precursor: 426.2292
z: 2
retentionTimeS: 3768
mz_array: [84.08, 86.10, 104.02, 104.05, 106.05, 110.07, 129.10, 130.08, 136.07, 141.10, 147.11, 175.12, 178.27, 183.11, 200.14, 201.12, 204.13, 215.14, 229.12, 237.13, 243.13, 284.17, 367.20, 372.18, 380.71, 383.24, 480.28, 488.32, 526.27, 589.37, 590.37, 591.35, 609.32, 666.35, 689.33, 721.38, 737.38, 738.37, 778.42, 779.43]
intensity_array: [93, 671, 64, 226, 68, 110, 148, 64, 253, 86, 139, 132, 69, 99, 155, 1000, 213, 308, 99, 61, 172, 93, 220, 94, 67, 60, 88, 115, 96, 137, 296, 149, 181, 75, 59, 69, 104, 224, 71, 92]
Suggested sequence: LEELYGK
Match confidence: high
Modifications: none
Formula: C39H62N8O13
Calculated monoisotopic mass: 850.4436 Da
Matched intensity: 44%
Bonds covered: 6 of 6
Matched peaks: 84.08 is imm K-NH3 | 86.10 is imm L/I | 129.10 is y1-H2O | 130.08 is y1-NH3 | 136.07 is imm Y | 147.11 is y1 | 204.13 is y2 | 215.14 is a2 | 243.13 is b2 | 367.20 is y3 | 372.18 is b3 | 480.28 is y4 | 609.32 is y5 | 738.37 is y6

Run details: Sample conditions: organism: Saccharomyces cerevisiae. The protease here was trypsin. Precursor fragmentation: HCD.